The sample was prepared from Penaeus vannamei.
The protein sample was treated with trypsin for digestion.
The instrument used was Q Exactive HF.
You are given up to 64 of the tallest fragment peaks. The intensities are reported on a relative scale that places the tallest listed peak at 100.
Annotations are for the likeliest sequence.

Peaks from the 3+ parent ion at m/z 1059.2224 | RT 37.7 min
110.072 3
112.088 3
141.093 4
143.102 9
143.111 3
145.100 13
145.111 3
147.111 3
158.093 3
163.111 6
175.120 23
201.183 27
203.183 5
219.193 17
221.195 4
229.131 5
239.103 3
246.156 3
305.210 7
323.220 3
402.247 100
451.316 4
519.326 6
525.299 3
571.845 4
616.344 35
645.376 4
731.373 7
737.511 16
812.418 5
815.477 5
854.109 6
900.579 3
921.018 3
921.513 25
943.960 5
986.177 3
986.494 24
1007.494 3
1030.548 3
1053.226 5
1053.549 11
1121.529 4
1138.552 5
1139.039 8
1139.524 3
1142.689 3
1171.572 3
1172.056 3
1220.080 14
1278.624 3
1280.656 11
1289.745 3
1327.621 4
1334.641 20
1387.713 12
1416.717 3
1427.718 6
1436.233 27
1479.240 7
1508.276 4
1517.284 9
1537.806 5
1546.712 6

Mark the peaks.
[(112.09, "imm R-NH3"), (158.09, "y1-NH3"), (175.12, "y1"), (229.13, "y2-NH3"), (246.16, "y2"), (402.25, "y4"), (571.85, "b5++"), (616.34, "y6"), (645.38, "b6++"), (731.37, "y7"), (737.51, "b1"), (815.48, "b9++"), (900.58, "b2"), (921.51, "b11++"), (943.96, "y17++"), (1007.49, "y9"), (1053.23, "parent-H2O+++"), (1053.55, "parent-NH3+++"), (1121.53, "y10"), (1138.55, "y21++"), (1142.69, "b5"), (1220.08, "y22++"), (1280.66, "b17++"), (1289.75, "b6"), (1334.64, "y12"), (1387.71, "b19++"), (1546.71, "y14")]

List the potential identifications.
[iTRAQ8plex]-K[iTRAQ8plex]YGGQFPSRPDNVNFEDVDGVAR - confident

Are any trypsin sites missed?
missed=1; after K1.